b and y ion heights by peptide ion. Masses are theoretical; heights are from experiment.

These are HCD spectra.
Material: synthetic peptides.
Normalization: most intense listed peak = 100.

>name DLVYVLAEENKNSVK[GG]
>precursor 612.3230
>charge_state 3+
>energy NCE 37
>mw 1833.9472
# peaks
229.12: 100 b2
261.16: 67 y1
328.19: 27 b3
360.22: 11 y2
447.26: 10 y3
491.25: 6 b4
531.26: 2 y8^2+
561.30: 5 y4
566.78: 4 y9^2+
623.33: 2 y10^2+
689.39: 11 y5
803.44: 10 y6
932.48: 10 y7
1061.52: 11 y8
1132.56: 17 y9
1245.64: 9 y10

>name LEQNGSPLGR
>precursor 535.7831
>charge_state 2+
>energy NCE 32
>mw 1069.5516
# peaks
175.12: 8 y1
232.14: 21 y2
243.13: 44 b2
265.16: 1 y5^2+
345.22: 6 y3
371.19: 12 b3
414.72: 9 y8^2+
442.28: 100 y4
479.24: 3 y9^2+
485.24: 3 b4
529.31: 20 y5
542.26: 2 b5
586.33: 64 y6
700.37: 93 y7
828.43: 78 y8
957.47: 12 y9

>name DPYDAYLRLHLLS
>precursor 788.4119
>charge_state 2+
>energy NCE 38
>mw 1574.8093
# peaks
110.07: 100 imm H
213.09: 81 b2
219.13: 9 y2
376.15: 72 b3
469.28: 11 y4
491.18: 45 b4
497.74: 26 b8^2+
554.28: 5 b9^2+
562.21: 28 b5
582.36: 2 y5
622.81: 25 b10^2+
679.35: 3 b11^2+
682.37: 1 y11^2+
725.28: 10 b6
730.90: 3 y12^2+
738.46: 21 y6
838.36: 4 b7
851.55: 29 y7
994.46: 29 b8
1014.61: 50 y8
1085.65: 72 y9
1107.55: 37 b9
1200.67: 80 y10
1244.61: 14 b10
1363.74: 34 y11

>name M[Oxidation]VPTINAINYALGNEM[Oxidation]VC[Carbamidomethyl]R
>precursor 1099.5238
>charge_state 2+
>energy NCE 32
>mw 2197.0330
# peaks
175.12: 26 y1
247.11: 75 b2
335.15: 29 y2
344.16: 13 b3
434.22: 13 y3
445.21: 18 b4
558.30: 11 b5
581.25: 16 y4
710.30: 7 y5
743.38: 20 b7
824.34: 19 y6
856.46: 7 b8
881.36: 100 y7
970.50: 5 b9
976.47: 19 y17^2+
994.44: 65 y8
1065.48: 69 y9
1228.54: 49 y10
1342.59: 94 y11
1455.67: 49 y12
1526.71: 24 y13
1640.75: 43 y14
1753.84: 7 y15
1951.94: 12 y17

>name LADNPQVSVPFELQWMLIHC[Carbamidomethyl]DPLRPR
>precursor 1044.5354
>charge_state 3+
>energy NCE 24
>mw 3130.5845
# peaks
185.13: 13 b2
272.17: 4 y2
300.16: 11 b3
319.71: 4 y5^2+
414.20: 40 b4
511.25: 13 b5
525.77: 6 y8^2+
638.41: 34 y5
639.31: 13 b6
738.38: 26 b7
825.41: 6 b8
924.48: 6 b9
1104.56: 94 y17^2+
1154.10: 21 y18^2+
1197.61: 100 y19^2+
1247.15: 30 y20^2+
1311.18: 9 y21^2+
1359.70: 40 y22^2+

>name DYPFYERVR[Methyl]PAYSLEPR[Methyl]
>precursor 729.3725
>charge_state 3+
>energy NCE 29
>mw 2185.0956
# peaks
189.13: 4 y1
279.10: 2 b2
286.19: 89 y2
473.75: 2 y8^2+
615.35: 1 y5
620.81: 5 b9^2+
686.40: 4 y11^2+
886.44: 5 b14^2+
946.50: 17 y8
950.97: 100 b15^2+
954.51: 2 y15^2+

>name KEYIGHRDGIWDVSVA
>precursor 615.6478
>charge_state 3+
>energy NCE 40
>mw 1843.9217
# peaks
189.12: 38 y2
258.14: 25 b2
276.16: 3 y3
421.21: 20 b3
442.74: 6 b7^2+
500.25: 6 b8^2+
528.76: 18 b9^2+
534.29: 10 b4
585.31: 38 b10^2+
591.31: 6 b5
678.35: 15 b11^2+
712.87: 3 y13^2+
728.37: 7 b6
735.86: 100 b12^2+
785.39: 8 b13^2+
794.40: 5 y14^2+
828.91: 3 b14^2+
884.47: 10 b7
999.50: 6 b8
1056.52: 4 b9
1169.61: 9 b10